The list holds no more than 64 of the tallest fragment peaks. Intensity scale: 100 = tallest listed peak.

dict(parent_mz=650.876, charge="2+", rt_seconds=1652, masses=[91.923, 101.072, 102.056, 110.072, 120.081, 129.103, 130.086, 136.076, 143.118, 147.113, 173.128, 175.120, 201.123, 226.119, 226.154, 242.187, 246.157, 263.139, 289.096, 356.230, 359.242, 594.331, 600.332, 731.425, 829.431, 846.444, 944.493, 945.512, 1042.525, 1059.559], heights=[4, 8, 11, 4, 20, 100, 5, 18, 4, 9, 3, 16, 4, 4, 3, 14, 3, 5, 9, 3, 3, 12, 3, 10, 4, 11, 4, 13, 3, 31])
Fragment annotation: y1+ +R (175.120), y2+ +A (246.157), y3+ +L (359.242), y6+ +C[+57.0215]VL (731.425), y7+ +D (846.444), y8+ +V (945.512), y9+ +N (1059.559), y10++ +K (594.331), b2+ +IK (242.187), b3+ +N (356.230), b7+ (829.431), y9-NH3+ (1042.525)
Proposed peptide: IKNVDC[+57.0215]VLLAR
How sure: 0.99
Matched intensity: 37% | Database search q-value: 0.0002 | Protein: S-methyl-5'-thioadenosine phosphorylase (Mtap, Q9CQ65) | Location: 50-60 | Species: Mus musculus | Residues whose order the peaks leave open: C6-V7

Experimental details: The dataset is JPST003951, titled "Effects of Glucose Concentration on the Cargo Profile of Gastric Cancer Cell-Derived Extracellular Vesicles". The sample analysed here came from Mus musculus. The sample: strain: GAN-KP gastric cancer cells; material: extracellular vesicles from conditioned medium. Digest: trypsin. Instrument of acquisition: Q Exactive.